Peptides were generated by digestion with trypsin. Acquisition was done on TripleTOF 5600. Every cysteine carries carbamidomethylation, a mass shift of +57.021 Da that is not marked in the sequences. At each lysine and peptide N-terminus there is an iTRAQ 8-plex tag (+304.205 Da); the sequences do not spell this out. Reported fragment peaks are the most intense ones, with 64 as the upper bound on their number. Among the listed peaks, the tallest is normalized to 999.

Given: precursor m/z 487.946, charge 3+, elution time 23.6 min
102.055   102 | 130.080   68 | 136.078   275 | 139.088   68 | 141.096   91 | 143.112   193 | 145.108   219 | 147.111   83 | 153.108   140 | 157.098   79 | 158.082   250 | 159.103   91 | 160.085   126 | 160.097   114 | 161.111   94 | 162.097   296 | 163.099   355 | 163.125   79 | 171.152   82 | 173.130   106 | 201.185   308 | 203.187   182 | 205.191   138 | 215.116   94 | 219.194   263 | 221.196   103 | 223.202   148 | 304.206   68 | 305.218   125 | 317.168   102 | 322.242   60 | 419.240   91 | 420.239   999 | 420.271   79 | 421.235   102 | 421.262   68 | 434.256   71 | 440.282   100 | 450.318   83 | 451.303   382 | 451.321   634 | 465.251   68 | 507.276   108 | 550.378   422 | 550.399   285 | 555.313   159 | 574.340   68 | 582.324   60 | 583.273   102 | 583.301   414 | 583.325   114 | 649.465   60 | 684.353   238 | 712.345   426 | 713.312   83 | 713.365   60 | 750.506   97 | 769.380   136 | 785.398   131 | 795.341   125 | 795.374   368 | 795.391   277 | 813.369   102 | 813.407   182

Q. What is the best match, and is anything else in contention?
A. DYETVVK
Confidence in the match: near certain

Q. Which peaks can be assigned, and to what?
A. 420.239 b1 | 451.321 y1 | 712.345 b3 | 550.378 y2 | 583.301 b2 | 795.391 b4-H2O | 136.078 immonium Y | 684.353 a3 | 813.407 b4 | 555.313 a2 | 785.398 a4 | 102.055 immonium E | 440.282 y5²⁺ | 750.506 y4 | 649.465 y3

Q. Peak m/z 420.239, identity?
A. m/z: 420.239 | Ion: b1 | Description: the first residue (D), charge 1+